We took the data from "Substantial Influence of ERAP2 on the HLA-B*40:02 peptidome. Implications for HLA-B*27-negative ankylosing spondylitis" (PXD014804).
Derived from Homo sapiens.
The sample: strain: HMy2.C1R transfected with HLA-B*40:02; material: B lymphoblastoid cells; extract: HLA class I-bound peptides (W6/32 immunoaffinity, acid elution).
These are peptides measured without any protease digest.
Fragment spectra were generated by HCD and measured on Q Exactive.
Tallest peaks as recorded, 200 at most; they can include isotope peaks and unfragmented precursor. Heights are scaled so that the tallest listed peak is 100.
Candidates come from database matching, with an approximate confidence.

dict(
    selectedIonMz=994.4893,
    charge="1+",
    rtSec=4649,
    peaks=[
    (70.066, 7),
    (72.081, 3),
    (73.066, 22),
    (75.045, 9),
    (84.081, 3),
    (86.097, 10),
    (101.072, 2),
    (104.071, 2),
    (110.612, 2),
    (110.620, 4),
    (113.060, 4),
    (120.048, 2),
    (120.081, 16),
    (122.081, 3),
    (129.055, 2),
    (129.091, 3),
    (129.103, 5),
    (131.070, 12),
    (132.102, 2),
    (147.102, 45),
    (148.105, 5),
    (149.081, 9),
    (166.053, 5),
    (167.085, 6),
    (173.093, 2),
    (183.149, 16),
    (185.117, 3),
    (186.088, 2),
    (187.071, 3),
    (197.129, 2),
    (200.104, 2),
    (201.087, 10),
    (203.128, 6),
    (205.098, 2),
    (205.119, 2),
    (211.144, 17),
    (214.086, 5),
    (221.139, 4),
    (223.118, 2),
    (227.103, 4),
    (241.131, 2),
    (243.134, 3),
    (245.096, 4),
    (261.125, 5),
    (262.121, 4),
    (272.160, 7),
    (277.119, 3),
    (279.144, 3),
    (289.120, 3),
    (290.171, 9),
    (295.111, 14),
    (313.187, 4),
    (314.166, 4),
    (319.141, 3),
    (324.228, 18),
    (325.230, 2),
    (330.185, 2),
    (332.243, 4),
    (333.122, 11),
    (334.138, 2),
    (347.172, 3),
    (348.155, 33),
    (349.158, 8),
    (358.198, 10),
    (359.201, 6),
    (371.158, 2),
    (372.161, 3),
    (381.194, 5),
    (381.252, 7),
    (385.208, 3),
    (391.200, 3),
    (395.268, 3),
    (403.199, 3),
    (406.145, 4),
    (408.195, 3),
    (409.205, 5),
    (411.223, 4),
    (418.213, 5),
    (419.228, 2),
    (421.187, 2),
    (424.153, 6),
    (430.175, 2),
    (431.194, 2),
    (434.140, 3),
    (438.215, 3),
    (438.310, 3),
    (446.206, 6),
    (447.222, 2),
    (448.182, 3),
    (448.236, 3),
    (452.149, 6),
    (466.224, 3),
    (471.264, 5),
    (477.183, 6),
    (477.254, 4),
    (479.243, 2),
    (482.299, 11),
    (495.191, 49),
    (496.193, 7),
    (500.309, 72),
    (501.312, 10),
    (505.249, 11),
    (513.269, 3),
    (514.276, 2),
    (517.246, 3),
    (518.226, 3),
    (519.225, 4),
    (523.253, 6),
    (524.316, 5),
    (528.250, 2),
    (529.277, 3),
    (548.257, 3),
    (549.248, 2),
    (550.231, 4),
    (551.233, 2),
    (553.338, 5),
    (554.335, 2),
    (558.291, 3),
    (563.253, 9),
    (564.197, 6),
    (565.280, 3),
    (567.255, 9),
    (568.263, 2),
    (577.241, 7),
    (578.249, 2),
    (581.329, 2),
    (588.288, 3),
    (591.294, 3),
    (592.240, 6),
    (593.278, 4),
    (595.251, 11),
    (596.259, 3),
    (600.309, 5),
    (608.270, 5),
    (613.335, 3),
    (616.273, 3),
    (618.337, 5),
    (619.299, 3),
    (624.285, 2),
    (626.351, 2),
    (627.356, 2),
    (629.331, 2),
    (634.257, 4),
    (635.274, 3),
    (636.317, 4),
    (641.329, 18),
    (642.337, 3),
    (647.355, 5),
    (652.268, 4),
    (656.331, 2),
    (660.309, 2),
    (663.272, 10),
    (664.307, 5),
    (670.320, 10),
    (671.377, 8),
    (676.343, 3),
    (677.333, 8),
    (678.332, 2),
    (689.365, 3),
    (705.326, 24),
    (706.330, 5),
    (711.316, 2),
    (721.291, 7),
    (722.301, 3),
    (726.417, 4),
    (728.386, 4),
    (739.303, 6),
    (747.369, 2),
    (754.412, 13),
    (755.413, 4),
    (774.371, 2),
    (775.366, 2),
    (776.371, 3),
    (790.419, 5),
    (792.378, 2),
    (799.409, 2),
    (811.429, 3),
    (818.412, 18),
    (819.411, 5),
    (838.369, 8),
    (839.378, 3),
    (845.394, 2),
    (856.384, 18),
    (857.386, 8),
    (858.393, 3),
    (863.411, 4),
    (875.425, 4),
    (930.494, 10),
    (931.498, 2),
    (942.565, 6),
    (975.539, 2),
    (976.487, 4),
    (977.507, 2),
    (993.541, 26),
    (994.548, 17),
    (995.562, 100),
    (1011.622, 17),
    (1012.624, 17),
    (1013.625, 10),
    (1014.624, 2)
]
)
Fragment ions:
- 70.07: imm P
- 86.10: imm L/I
- 120.08: imm F
- 173.09: a2
- 201.09: b2
- 272.16: y3-H2O
- 290.17: y3
- 324.23: internal PIL
- 325.23: internal PIL 13C
- 348.16: b3
- 349.16: b3 13C
- 381.25: internal PILG
- 406.15: internal EFM[Oxidation]-H2O
- 424.15: internal EFM[Oxidation]
- 431.19: b4-CH4SO
- 471.26: internal M[Oxidation]PIL
- 477.18: b4-H2O
- 482.30: y5-H2O
- 495.19: b4
- 496.19: b4 13C
- 500.31: y5
- 501.31: y5 13C
- 505.25: internal FM[Oxidation]PI
- 592.24: b5
- 629.33: y6-H2O
- 641.33: b6-CH4SO
- 642.34: b6-CH4SO 13C
- 677.33: a6
- 678.33: a6 13C
- 705.33: b6
- 706.33: b6 13C
- 754.41: b7-CH4SO
- 755.41: b7-CH4SO 13C
- 790.42: a7
- 818.41: b7
- 819.41: b7 13C
- 875.43: b8
- 930.49: prec-CH4SO
- 931.50: prec-CH4SO 13C
- 976.49: prec-H2O
First choice: AEFM[Oxidation]PILGT (prob. 0.99)
Modifications: oxidation on M4 | Calculated mass: 993.4841 Da | Mass error: -2.1 ppm | Share of listed intensity explained: 34% | Residues the ladder does not order: A1-E2